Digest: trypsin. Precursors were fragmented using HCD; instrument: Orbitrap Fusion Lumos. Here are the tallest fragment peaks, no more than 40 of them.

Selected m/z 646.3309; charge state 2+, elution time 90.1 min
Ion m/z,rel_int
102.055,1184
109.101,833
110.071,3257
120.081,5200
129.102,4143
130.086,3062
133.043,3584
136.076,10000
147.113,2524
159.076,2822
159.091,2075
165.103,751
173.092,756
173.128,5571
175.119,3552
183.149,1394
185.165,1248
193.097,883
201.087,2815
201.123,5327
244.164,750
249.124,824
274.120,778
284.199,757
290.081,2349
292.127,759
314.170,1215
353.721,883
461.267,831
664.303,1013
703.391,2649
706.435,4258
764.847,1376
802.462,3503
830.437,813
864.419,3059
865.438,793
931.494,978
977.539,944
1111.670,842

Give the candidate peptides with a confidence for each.
SLC[+57.0215]EVIESNLK, 99%

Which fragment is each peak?
102.055 [immonium E], 129.102 [y1-18], 130.086 [y1-17], 133.043 [immonium C(cam)], 147.113 [y1], 173.128 [a2], 201.123 [b2], 461.267 [y4], 703.391 [y6], 802.462 [y7], 931.494 [y8]

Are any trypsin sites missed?
Zero missed sites.

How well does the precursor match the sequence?
We calculate m/z 646.3318, so the error is -1.3 ppm.